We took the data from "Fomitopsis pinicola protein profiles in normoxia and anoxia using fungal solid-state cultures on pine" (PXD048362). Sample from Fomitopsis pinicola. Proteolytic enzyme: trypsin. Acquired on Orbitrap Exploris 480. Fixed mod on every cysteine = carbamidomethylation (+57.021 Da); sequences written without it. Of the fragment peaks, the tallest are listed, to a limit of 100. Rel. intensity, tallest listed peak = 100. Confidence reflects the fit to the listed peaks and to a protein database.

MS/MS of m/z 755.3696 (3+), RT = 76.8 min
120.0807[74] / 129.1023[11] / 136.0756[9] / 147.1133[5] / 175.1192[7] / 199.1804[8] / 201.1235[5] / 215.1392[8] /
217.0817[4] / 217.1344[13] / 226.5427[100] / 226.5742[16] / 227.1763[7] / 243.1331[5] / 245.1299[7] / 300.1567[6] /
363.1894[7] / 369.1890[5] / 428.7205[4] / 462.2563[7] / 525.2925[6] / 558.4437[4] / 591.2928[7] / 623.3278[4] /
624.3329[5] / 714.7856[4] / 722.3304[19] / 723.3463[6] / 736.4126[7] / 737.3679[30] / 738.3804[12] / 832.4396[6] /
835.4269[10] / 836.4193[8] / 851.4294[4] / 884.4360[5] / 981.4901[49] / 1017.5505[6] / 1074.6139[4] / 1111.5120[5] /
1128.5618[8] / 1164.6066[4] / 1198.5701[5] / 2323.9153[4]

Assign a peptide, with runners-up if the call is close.
ILQHMIDSQSEFIMEVTDK 99%

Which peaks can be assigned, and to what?
147.11 y1, 363.19 y3, 462.26 y4, 591.29 y5, 722.33 y6, 835.43 y7, 1111.51 y9, 1198.57 y10, 227.18 b2, 623.33 b5, 736.41 b6, 851.43 b7, 129.10 y1-18, 199.18 a2, 120.08 imm F
Likely also present: LEGVACSSDAFFPFPDNVHR/3 at m/z 755.69, with 175.12 y1, 243.13 b2, 300.16 b3, 737.37 y6, 884.44 y7, 981.49 y8, 1128.56 y9